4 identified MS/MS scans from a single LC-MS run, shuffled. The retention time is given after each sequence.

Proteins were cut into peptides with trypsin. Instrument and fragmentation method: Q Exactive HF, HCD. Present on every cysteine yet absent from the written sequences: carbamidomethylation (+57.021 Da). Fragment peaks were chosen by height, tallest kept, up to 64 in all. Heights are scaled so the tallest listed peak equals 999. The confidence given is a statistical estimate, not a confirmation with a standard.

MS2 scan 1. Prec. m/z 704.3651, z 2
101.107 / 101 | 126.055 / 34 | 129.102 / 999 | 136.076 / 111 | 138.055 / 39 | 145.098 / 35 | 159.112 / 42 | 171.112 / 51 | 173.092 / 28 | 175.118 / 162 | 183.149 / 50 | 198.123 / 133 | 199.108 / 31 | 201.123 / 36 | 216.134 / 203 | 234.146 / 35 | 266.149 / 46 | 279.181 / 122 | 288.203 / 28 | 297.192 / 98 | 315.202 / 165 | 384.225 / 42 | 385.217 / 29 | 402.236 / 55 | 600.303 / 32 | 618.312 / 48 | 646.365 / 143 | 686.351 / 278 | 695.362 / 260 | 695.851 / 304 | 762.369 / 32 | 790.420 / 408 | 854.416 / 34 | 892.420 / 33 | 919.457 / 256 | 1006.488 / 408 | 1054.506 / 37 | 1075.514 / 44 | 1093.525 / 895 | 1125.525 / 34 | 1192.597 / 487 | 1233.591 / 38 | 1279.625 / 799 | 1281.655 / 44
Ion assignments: y10 (1093.525), y12 (1279.625), y11 (1192.597), b10 (1006.488), y7 (790.420), p-NH3(2+) (695.851), y6-NH3 (686.351), p-H2O(2+) (695.362), y8 (919.457), b2 (216.134), b3 (315.202), y1 (175.118), y5 (646.365), b2-H2O (198.123), a1 (101.107), b3-H2O (297.192), b4 (402.236), b6 (618.312), y10-H2O (1075.514), b4-H2O (384.225), b6-H2O (600.303), b8 (762.369), b2-NH3 (199.108), y3-NH3 (385.217), y2 (288.203)
Peptide matches:
1. KSVSSESGPFNLR: 99%
Retention time: 13.2 min

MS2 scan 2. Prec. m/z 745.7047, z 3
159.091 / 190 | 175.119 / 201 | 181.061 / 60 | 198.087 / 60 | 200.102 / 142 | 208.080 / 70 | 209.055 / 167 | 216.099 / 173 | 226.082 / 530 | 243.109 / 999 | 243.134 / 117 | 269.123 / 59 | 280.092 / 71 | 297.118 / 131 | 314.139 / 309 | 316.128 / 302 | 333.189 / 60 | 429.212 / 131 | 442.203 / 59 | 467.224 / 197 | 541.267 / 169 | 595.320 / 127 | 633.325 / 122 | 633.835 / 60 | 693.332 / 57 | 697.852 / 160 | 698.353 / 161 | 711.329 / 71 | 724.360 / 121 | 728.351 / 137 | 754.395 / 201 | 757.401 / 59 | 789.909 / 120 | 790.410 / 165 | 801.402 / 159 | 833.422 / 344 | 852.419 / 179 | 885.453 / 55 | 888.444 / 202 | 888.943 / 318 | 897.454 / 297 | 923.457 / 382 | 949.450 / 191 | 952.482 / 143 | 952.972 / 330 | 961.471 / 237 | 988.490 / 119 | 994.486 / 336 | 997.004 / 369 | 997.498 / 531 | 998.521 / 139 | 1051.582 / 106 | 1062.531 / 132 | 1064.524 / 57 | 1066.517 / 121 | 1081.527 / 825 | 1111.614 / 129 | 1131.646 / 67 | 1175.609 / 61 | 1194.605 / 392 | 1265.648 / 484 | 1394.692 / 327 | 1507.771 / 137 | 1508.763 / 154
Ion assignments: b2 (243.109), y9 (1081.527), y18(2+) iso1 (997.498), b2-NH3 (226.082), y11 (1265.648), y10 (1194.605), y7 (923.457), y18(2+) (997.004), y15(2+) (833.422), y8 (994.486), y17-NH3(2+) (952.972), y12 (1394.692), y16-NH3(2+) (888.943), y16(2+) (897.454), y16-H2O(2+) (888.444), y1 (175.119), y13(2+) (754.395), y3 (467.224), y6 (852.419), int(QS) (216.099), y9(2+) (541.267), y14(2+) iso1 (790.410), y12(2+) iso1 (698.353), y12(2+) (697.852), y13 iso1 (1508.763), y17-H2O(2+) (952.482), int(QA) (200.102), y13 (1507.771), b3-NH3 (297.118), y4 (595.320), y11(2+) (633.325), y5 (724.360), y14(2+) (789.909), y18-NH3(2+) (988.490), int(LE) (243.134), int(QS-H2O) (198.087), b4 (442.203)
Peptide matches:
1. NQAQQSALEALSAAQEKYER: 99%
Retention time: 19.8 min

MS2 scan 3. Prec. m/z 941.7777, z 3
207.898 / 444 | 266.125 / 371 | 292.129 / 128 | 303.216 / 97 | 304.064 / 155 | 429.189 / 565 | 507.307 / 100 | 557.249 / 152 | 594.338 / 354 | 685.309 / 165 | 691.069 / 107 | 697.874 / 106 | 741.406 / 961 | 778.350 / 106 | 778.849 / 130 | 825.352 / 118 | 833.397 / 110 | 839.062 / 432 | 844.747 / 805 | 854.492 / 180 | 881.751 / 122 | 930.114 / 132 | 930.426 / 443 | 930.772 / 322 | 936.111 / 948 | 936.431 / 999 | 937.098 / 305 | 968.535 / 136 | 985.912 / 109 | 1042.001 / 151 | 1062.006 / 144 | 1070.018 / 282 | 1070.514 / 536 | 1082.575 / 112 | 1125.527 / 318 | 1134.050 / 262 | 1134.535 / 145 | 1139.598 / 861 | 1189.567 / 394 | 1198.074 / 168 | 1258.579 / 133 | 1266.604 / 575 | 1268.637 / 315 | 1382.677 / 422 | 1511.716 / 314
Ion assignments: y6 (741.406), p-NH3(3+) (936.111), y10 (1139.598), y22(2+) (1266.604), b3 (429.189), y19(2+) iso1 (1070.514), y12 (1382.677), y21-NH3(2+) (1189.567), int(QH) (266.125), y5 (594.338), y20-NH3(2+) (1125.527), y11 (1268.637), y13 (1511.716), y19(2+) (1070.018), y20(2+) (1134.050), y7 (854.492), y21(2+) (1198.074), b5 (685.309), b4 (557.249), y8 (968.535), b13(2+) iso1 (778.849), b2 (292.129), y9 (1082.575), b13(2+) (778.350), y4 (507.307), y2 (303.216)
Peptide matches:
1. YQHQQGGKQEQENEGNNIFSGFKR: 99%
Retention time: 12.7 min

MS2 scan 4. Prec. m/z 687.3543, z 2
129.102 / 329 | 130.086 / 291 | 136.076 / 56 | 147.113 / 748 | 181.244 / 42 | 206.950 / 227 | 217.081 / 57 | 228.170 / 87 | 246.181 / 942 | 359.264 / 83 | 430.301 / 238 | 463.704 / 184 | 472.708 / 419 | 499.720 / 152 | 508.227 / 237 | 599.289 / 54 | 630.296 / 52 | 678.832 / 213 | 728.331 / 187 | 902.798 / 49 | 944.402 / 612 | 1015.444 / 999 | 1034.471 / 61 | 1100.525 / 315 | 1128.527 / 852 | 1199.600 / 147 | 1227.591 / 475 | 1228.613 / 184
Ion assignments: b9 (1015.444), y2 (246.181), b10 (1128.527), y1 (147.113), b8 (944.402), b11 (1227.591), b8(2+) (472.708), y1-H2O (129.102), a10 (1100.525), y1-NH3 (130.086), y4 (430.301), b9(2+) (508.227), b6 (728.331), b8-H2O(2+) (463.704), y11-H2O (1199.600), y2-H2O (228.170), y3 (359.264), int(TD) (217.081), b5 (599.289)
Peptide matches:
1. RQQGEETDAIVK: 99%
Retention time: 8.5 min